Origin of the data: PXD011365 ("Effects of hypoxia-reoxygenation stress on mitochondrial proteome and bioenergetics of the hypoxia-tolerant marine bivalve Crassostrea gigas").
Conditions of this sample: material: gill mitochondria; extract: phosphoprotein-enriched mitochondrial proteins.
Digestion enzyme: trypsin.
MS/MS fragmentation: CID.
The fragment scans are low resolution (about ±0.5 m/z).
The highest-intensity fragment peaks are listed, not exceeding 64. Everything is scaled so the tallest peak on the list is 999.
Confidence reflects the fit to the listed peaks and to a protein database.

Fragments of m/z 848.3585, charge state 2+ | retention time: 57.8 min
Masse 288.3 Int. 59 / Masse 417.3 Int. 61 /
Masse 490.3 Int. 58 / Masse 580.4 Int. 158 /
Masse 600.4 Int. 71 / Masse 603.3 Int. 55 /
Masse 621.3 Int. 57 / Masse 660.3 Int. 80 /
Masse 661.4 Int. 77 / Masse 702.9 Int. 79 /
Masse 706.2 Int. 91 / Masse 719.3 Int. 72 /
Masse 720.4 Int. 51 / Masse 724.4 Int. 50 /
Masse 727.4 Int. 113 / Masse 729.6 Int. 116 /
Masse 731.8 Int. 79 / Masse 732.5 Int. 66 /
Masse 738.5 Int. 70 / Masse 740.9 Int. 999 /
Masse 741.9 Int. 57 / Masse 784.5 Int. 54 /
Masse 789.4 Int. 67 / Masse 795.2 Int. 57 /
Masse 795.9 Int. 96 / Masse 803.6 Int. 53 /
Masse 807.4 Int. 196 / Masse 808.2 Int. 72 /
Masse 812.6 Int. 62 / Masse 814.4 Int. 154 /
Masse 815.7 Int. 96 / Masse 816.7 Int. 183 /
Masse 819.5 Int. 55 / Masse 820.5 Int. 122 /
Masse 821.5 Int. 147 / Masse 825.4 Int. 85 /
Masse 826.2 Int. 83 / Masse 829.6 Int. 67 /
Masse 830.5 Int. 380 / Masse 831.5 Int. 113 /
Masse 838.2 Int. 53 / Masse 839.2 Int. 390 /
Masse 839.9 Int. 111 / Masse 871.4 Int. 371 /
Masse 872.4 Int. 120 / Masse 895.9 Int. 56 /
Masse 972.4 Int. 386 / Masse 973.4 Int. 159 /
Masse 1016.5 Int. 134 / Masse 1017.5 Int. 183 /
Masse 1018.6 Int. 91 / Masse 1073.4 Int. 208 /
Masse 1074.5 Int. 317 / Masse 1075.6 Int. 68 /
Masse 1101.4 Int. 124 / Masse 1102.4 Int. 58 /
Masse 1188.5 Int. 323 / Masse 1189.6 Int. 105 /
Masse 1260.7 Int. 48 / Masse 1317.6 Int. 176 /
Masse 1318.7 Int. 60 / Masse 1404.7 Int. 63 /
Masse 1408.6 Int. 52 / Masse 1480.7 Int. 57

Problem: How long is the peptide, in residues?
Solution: It has 15 residues.

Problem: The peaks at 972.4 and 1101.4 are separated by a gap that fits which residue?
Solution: Delta = 129.0; match: glutamate (E) (residue mass 129.0).

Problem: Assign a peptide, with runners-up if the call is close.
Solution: GYASESETGSM[+15.9949]YELR, high, 99%

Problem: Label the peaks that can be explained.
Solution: [(288.3, "y(2)"), (417.3, "y(3)"), (490.3, "b(5)-18"), (580.4, "y(4)"), (702.9, "y(12)^2"), (706.2, "b(7)-18"), (724.4, "b(7)"), (727.4, "y(5)"), (729.6, "y(13)-18^2"), (738.5, "y(13)^2"), (807.4, "b(8)-18"), (814.4, "y(6)"), (825.4, "b(8)"), (839.2, "prec-18^2"), (871.4, "y(7)"), (872.4, "y(7)+i"), (972.4, "y(8)"), (973.4, "y(8)+i"), (1101.4, "y(9)"), (1102.4, "y(9)+i"), (1188.5, "y(10)"), (1189.6, "y(10)+i"), (1317.6, "y(11)"), (1318.7, "y(11)+i"), (1404.7, "y(12)"), (1408.6, "b(13)")]